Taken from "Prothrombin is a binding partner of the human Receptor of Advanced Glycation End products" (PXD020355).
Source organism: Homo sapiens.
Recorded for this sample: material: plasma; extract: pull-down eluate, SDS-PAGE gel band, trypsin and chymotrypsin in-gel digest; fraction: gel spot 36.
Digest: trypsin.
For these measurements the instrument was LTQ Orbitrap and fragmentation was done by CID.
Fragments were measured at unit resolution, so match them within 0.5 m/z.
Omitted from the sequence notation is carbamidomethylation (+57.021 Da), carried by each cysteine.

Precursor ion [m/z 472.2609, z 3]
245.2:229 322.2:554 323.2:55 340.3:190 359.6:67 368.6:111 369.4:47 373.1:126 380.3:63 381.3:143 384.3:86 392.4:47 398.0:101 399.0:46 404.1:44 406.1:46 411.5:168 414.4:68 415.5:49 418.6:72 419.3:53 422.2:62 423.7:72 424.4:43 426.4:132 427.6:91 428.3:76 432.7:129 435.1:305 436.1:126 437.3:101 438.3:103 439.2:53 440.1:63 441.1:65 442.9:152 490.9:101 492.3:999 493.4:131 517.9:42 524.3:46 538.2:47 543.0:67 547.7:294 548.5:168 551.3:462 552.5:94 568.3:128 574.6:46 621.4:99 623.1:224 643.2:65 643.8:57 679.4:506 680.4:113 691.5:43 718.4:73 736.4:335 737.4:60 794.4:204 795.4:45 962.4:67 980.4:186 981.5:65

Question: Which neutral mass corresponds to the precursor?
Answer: 1413.761 Da, where the mass equals 3 times (m/z − 1.00728).

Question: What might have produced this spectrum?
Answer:
1. LPAVGIQDEGIFR | 99%

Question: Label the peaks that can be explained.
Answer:
  322.2 y2
  435.1 y3
  492.3 y4
  621.4 y5
  736.4 y6
  368.6 y6(2+)
  432.7 y7(2+)
  517.9 y9(2+)
  381.3 b4
  438.3 b5
  551.3 b6
  679.4 b7
  340.3 b7(2+)
  794.4 b8
  398.0 b8(2+)
  980.4 b10
  490.9 b10(2+)
  547.7 b11(2+)
  718.4 y6-18
  493.4 y4+i
  552.5 b6+i
  680.4 b7+i
  737.4 y6+i
  795.4 b8+i
  981.5 b10+i

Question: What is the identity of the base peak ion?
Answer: The ion at m/z 492.3 is y4, corresponding to the last 4 residues (GIFR), charge 1+.